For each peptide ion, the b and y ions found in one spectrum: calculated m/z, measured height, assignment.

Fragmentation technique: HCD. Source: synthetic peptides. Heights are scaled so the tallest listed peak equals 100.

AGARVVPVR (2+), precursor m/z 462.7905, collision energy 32
129.066 9 "b2"
175.119 100 "y1"
200.103 4 "b3"
326.200 17 "b7²⁺"
356.204 10 "b4"
371.240 31 "y3"
427.272 4 "y8²⁺"
455.272 7 "b5"
470.309 25 "y4"
554.341 42 "b6"
569.377 35 "y5"
750.462 33 "b8"

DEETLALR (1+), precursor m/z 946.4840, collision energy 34
175.119 91 "y1"
245.077 29 "b2"
288.203 11 "y2"
359.240 12 "y3"
374.119 32 "b3"
472.324 12 "y4"
475.167 53 "b4"
573.372 54 "y5"
588.251 17 "b5"
659.288 20 "b6"
702.414 38 "y6"
772.372 3 "b7"
831.457 100 "y7"

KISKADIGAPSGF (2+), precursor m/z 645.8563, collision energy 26
166.086 5 "y1"
223.108 6 "y2"
242.186 3 "b2"
310.140 4 "y3"
329.218 1 "b3"
407.193 100 "y4"
442.764 3 "b9²⁺"
457.313 3 "b4"
478.230 6 "y5"
491.290 8 "b10²⁺"
528.350 2 "b5"
534.806 13 "b11²⁺"
563.317 12 "b12²⁺"
643.377 8 "b6"
648.335 4 "y7"
756.461 11 "b7"
813.483 4 "b8"
884.520 52 "b9"
1049.526 7 "y11"
1068.605 2 "b11"
1125.626 2 "b12"
1162.610 3 "y12"

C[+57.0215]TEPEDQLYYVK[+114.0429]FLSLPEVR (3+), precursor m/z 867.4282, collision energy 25
175.119 5 "y1"
262.086 27 "b2"
274.187 7 "y2"
391.128 34 "b3"
500.283 52 "y4"
601.848 20 "y9²⁺"
613.367 16 "y5"
651.382 9 "y10²⁺"
700.399 45 "y6"
732.914 14 "y11²⁺"
813.483 25 "y7"
814.446 14 "y12²⁺"
820.867 4 "b12²⁺"
860.309 4 "b7"
894.401 3 "b13²⁺"
935.017 5 "y14²⁺"
960.551 35 "y8"
973.393 12 "b8"
992.531 3 "y15²⁺"
1105.578 100 "y17²⁺"
1136.456 13 "b9"
1170.099 16 "y18²⁺"
1202.689 18 "y9"
1299.520 10 "b10"
1301.758 7 "y10"
1398.588 11 "b11"
1464.821 5 "y11"
1627.884 4 "y12"

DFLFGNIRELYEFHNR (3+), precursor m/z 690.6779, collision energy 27
263.103 33 "b2"
376.187 12 "b3"
426.221 2 "y3"
433.201 1 "y6²⁺"
573.289 3 "y4"
603.319 12 "b10²⁺"
632.315 2 "y9²⁺"
688.857 2 "y10²⁺"
702.332 3 "y5"
745.879 4 "y11²⁺"
774.389 50 "y12²⁺"
847.924 100 "y13²⁺"
865.395 4 "y6"
904.466 56 "y14²⁺"
1092.547 1 "b9"
1205.631 1 "b10"

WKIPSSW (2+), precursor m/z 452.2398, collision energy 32
205.097 100 "y1"
292.129 64 "y2"
315.182 31 "b2"
428.266 52 "b3"
476.214 75 "y4"
589.298 13 "y5"
612.350 7 "b5"
699.382 14 "b6"
717.393 23 "y6"

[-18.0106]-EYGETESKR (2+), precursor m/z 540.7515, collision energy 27
175.119 23 "y1"
275.103 15 "b2"
303.214 7 "y2"
310.672 23 "y5²⁺"
332.124 8 "b3"
375.193 13 "y6²⁺"
390.246 47 "y3"
403.704 55 "y7²⁺"
461.167 15 "b4"
485.235 6 "y8²⁺"
519.289 41 "y4"
562.214 17 "b5"
620.336 100 "y5"
749.379 6 "y6"
806.400 13 "y7"

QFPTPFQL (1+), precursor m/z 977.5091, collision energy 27
260.160 16 "y2"
276.134 10 "b2"
373.187 37 "b3"
474.235 5 "b4"
504.282 100 "y4"
571.287 12 "b5"
605.329 7 "y5"
702.382 86 "y6"
718.356 3 "b6"
846.414 7 "b7"
849.451 5 "y7"

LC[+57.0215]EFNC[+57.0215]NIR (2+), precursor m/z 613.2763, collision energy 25
175.119 8 "y1"
274.122 46 "b2"
288.203 3 "y2"
402.246 6 "y3"
403.165 17 "b3"
550.233 3 "b4"
556.734 49 "y8²⁺"
562.277 12 "y4"
664.276 2 "b5"
676.320 29 "y5"
823.388 48 "y6"
952.431 100 "y7"
1051.434 1 "b8"
1112.461 13 "y8"

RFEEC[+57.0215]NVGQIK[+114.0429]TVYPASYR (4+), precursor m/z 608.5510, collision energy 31
175.119 3 "y1"
297.156 38 "y5²⁺"
304.177 1 "b2"
338.182 1 "y2"
361.650 1 "b5²⁺"
378.687 6 "y6²⁺"
418.671 3 "b6²⁺"
425.214 9 "y3"
433.219 5 "b3"
468.206 6 "b7²⁺"
496.251 17 "y4"
496.716 3 "b8²⁺"
560.746 2 "b9²⁺"
562.262 10 "b4"
593.304 100 "y5"
599.814 4 "y9²⁺"
617.288 2 "b10²⁺"
656.356 3 "y10²⁺"
720.386 1 "y11²⁺"
722.293 7 "b5"
738.357 3 "b11²⁺"
748.896 4 "y12²⁺"
756.367 25 "y6"
788.880 3 "b12²⁺"
836.336 29 "b6"
838.415 4 "b13²⁺"
855.436 6 "y7"
935.404 14 "b7"
956.484 11 "y8"
992.425 4 "b8"
1120.484 10 "b9"
1198.621 2 "y9"
1233.568 13 "b10"

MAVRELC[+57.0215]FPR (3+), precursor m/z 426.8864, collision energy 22
203.085 6 "b2"
272.172 3 "y2"
419.240 4 "y3"
489.253 5 "y7²⁺"
538.787 50 "y8²⁺"
574.306 100 "y9²⁺"
579.271 7 "y4"
587.297 1 "b5"
700.381 2 "b6"